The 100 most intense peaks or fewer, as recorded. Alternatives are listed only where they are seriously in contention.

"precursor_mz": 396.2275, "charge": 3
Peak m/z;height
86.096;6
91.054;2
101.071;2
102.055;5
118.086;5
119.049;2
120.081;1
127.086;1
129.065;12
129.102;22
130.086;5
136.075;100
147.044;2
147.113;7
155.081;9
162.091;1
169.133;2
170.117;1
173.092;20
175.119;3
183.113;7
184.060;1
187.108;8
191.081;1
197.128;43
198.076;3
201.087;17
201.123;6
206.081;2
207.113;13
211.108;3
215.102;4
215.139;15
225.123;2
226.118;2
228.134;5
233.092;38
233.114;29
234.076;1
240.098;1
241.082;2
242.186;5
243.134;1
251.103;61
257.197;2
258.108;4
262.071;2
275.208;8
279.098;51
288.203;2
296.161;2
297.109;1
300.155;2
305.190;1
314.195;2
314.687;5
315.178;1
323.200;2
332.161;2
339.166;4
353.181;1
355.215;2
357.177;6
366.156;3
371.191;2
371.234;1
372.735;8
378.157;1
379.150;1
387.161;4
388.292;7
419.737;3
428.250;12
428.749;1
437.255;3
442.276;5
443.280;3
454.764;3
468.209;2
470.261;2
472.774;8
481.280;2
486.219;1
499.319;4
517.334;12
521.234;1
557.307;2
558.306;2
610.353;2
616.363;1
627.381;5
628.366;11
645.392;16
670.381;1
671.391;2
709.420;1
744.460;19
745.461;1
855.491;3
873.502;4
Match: EIAEVQELKK (very strong, 99%)
Mods: none
Matched intensity: 30%
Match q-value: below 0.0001
Neutral mass: 1185.661 Da
Peak assignments: 86.096 -> immonium L/I, 101.071 -> immonium Q, 102.055 -> a1, 129.102 -> y1-H2O, 130.086 -> y1-NH3, 147.113 -> y1, 215.139 -> a2, 225.123 -> b2-H2O, 243.134 -> b2, 257.197 -> y2-H2O, 275.208 -> y2, 296.161 -> b3-H2O, 300.155 -> internal AEV, 314.195 -> y5-H2O²⁺, 314.687 -> y5-NH3²⁺, 323.200 -> y5²⁺, 339.166 -> internal EVQ-H2O, 353.181 -> internal QEL-H2O, 357.177 -> internal EVQ, 371.191 -> internal QEL, 372.735 -> y6²⁺, 388.292 -> y3, 428.250 -> y7-H2O²⁺, 428.749 -> y7-H2O²⁺ 13C, 437.255 -> y7²⁺, 470.261 -> internal VQEL, 472.774 -> y8²⁺, 486.219 -> internal EVQE, 499.319 -> y4-H2O, 517.334 -> y4, 627.381 -> y5-H2O, 628.366 -> y5-NH3, 645.392 -> y5, 744.460 -> y6, 745.461 -> y6 13C, 855.491 -> y7-H2O, 873.502 -> y7

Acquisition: The sample material stems from Lathyrus oleraceus. Experimental condition: material: chloroplast membrane fraction; extract: sucrose gradient membrane fraction, in-gel tryptic digest. Protein digestion was performed with trypsin. Spectra were acquired on Orbitrap Eclipse.